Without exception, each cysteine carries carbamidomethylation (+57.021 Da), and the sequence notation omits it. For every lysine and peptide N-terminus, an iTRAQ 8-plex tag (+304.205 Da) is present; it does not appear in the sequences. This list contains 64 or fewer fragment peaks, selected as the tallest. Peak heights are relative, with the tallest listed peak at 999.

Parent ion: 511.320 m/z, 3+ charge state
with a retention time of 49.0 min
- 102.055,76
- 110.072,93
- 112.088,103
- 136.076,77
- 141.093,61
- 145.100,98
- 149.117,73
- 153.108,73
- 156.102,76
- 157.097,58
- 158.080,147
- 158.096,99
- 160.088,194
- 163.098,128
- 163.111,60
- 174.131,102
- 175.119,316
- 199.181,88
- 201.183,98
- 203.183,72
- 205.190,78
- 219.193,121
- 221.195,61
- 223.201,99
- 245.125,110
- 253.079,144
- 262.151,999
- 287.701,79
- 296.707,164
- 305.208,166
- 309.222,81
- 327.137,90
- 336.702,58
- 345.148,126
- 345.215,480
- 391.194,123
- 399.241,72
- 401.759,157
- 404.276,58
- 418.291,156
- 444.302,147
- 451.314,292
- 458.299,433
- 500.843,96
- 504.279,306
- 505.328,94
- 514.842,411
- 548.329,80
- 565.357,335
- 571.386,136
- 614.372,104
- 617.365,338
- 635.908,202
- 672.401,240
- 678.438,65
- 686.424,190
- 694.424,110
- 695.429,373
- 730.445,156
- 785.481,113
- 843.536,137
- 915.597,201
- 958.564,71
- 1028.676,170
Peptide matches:
* IRDLLIIESR, 0.99
Modified residues: only the fixed ones | Share of listed intensity explained: 54% | Neutral mass: 1530.938 Da
Peak labels:
175.119 y1
262.151 y2
391.194 y3
504.279 y4
617.365 y5
730.445 y6
843.536 y7
958.564 y8
418.291 b1
287.701 b2 2+
345.215 b3 2+
401.759 b4 2+
915.597 b5
458.299 b5 2+
1028.676 b6
514.842 b6 2+
571.386 b7 2+
635.908 b8 2+
245.125 y2-NH3
672.401 b3-NH3
336.702 b3-NH3 2+
785.481 b4-NH3
102.055 imm(E)
112.088 imm(R-NH3)

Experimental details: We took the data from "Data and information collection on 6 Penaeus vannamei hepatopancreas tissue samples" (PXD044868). The sample was prepared from Penaeus vannamei. Sample details: material: hepatopancreas; treatment: white spot syndrome virus infection; time: 12 h post infection. The proteins were cleaved with trypsin. MS used: Q Exactive HF.